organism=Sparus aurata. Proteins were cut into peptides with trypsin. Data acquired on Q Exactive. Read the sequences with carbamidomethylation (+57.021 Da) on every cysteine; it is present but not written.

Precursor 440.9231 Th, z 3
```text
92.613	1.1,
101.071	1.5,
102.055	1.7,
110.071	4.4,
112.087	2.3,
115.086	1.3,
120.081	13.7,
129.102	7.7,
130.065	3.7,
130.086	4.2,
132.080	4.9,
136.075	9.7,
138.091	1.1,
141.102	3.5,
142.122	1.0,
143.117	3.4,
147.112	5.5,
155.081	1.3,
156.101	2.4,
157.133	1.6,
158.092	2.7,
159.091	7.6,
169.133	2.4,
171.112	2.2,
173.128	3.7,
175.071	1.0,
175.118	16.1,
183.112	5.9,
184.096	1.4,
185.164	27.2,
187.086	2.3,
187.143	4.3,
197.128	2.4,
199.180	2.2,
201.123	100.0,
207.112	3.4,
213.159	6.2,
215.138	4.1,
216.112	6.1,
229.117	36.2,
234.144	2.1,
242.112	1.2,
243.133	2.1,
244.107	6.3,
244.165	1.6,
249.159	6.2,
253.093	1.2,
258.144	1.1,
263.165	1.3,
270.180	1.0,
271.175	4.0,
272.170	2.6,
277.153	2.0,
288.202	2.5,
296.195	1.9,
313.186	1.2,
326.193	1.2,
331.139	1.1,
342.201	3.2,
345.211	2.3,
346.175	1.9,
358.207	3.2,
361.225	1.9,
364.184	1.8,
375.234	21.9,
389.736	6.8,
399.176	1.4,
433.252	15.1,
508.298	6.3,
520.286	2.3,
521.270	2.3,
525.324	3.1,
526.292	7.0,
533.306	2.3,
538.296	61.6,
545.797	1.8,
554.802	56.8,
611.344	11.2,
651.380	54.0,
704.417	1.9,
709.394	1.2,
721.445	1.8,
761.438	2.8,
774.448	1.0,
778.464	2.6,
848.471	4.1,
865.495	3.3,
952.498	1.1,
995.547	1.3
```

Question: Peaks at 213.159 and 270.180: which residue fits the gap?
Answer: For a gap of 57.021, the match is glycine (G), with residue mass 57.021.

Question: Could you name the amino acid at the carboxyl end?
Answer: The residue is arginine (R).

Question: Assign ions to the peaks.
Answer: y1 175.118, y2 272.170, y4 525.324, y4++ 263.165, y6 721.445, y6++ 361.225, y7 778.464, y7++ 389.736, y8 865.495, y8++ 433.252, y9++ 526.292, y10++ 554.802, y11++ 611.344, b2 213.159, b3 270.180, y1-NH3 158.092, y4-NH3 508.298, y6-NH3 704.417, y7-NH3 761.438, y8-NH3 848.471, y10-H2O++ 545.797, a2 185.164, SGP internal 242.112, GWS internal 331.139, imm. R-NH3 112.087, imm. W 159.091

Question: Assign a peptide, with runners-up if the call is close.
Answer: VLGWSGPVPRPR
Confidence: high

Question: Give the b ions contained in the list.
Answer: b2 and b3.

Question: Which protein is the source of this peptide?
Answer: Host cell factor 1 (hcfc1a, A0A671W569), residues 23 to 34.

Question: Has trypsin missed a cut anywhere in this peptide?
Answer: Missed cleavages: none.

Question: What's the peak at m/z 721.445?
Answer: The ion y6 gives the peak at m/z 721.445; it corresponds to the last 6 residues (PVPRPR), charge 1+.